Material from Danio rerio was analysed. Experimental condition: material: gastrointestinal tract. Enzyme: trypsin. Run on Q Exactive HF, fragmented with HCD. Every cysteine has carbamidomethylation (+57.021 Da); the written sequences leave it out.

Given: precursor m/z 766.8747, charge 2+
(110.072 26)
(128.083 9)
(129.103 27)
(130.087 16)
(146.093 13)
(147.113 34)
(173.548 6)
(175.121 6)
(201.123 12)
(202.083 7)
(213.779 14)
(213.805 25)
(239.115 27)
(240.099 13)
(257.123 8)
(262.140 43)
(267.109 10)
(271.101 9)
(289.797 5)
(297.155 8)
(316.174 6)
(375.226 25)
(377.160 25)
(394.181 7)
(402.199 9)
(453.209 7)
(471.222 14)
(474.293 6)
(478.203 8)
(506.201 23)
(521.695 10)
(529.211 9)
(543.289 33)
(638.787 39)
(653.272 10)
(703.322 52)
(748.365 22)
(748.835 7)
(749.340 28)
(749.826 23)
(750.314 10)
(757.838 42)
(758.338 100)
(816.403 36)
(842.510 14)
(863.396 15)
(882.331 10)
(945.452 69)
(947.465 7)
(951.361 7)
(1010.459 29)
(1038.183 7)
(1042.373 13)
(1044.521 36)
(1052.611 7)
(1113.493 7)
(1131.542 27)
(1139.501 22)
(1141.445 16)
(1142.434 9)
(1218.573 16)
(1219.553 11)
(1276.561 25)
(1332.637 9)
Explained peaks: 945.452 is y8, 703.322 is y6, 1044.521 is y9, 816.403 is y7, 543.289 is y5, 1131.542 is y10, 1218.573 is y11, 471.222 is b5-18, 201.123 is b2, 1332.637 is y12, 402.199 is b4, 297.155 is b3-18, 175.121 is y1
Proposed peptide: VTNSSVEICPAAER (confident)
Modified residues: only the fixed ones; Precursor error: +3.1 ppm; Bonds covered: 9 of 13; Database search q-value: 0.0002; Neutral mass: 1531.735 Da